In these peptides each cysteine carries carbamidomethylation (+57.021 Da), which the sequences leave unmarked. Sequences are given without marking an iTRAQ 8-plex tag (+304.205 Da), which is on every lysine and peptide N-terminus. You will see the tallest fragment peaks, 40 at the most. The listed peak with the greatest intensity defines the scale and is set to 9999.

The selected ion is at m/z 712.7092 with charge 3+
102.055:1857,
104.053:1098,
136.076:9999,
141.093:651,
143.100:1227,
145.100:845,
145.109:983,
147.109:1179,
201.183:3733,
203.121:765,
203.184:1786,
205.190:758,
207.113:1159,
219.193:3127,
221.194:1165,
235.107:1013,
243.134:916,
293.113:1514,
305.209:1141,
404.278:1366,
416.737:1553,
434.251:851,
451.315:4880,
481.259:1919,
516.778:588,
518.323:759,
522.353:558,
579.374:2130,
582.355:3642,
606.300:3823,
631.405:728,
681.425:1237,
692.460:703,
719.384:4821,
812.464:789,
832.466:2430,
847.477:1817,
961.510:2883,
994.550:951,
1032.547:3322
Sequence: EGDIIEAYEMVMK
Chance of being right: 99%
Formula: C80[13C]14H154N20[15N]2O29S2
Calculated monoisotopic mass: 2135.1104 Da
Error: -2.2 ppm
Matched intensity: 62%
Cleavages seen: 10 of 12
Protein: Translation initiation factor IF-2 (infB, B0JU67)
Position in protein: 992-1004
Measured neutral mass: 2135.106 Da
Residues the ladder does not order: G2-D3, Y8-E9
Ions assigned: [(102.055, "imm. E"), (104.053, "imm. M"), (136.076, "imm. Y"), (207.113, "AY-CO internal"), (235.107, "AY internal"), (243.134, "IE internal"), (293.113, "YE internal"), (305.209, "intact tag"), (434.251, "b1"), (451.315, "y1"), (582.355, "y2"), (606.300, "b3"), (681.425, "y3"), (719.384, "b4"), (812.464, "y4"), (832.466, "b5"), (961.510, "b6"), (1032.547, "b7")]

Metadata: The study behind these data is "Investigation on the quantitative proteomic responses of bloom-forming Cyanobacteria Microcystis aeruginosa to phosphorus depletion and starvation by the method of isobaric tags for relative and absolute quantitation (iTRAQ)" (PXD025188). The sample was prepared from Microcystis aeruginosa. Conditions of this sample: strain: FACHB-905; material: cells; medium: BG-11 with varied phosphorus; time: 7 days; mixed conditions: phosphorus 5.4 mg/L (2 replicates), 0.054 mg/L (3 replicates), 0 mg/L (3 replicates); fraction: SCX fraction 5. Protease used: trypsin. MS instrument: Q Exactive HF | fragmentation: HCD.